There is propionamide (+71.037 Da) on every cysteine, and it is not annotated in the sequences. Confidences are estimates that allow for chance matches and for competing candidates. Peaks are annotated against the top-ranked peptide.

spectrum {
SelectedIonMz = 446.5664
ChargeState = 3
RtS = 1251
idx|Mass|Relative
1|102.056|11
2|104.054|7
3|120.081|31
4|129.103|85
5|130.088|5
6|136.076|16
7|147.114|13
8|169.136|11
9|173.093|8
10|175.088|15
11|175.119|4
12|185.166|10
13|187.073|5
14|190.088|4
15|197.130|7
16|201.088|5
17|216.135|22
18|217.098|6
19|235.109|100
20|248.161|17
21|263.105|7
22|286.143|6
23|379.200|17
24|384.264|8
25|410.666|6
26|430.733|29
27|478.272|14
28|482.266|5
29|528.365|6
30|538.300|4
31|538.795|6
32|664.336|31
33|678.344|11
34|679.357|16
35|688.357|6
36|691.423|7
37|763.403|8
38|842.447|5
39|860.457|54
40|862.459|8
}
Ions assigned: y1 147.114 | y2 248.161 | y3 379.200 | y4 478.272 | y6 664.336 | y7 763.403 | y8 860.457 | y8²⁺ 430.733 | y10²⁺ 538.300 | b2 263.105 | y1-H2O 129.103 | y1-NH3 130.088 | y8-H2O 842.447 | a2 235.109 | internal PV-CO 169.136 | internal GE 187.073 | internal PV 197.130 | internal SK 216.135 | internal VGE 286.143 | internal PVGEV 482.266 | immonium E 102.056 | immonium M 104.054 | immonium F 120.081
Proposed peptides:
#1 DFSKPVGEVMTK	confident
Molecular formula: C59H96N14O19S
Calculated mass: 1336.6697 Da
Bonds covered: 8 of 11
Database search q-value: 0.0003

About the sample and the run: In terms of species, the sample is from Desulfofundulus sp. TPOSR. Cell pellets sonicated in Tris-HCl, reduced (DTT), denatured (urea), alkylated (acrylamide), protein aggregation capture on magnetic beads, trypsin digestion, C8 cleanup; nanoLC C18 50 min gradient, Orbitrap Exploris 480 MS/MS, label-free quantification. The sample: strain: TPOSR (DSM 110707); genome: GCF_011393055.1; material: cells; treatment: lactate (20 mM) as electron donor; time: mid-exponential phase. The protein sample was treated with trypsin for digestion. Mass spectrometer Orbitrap Exploris 480, fragmentation HCD.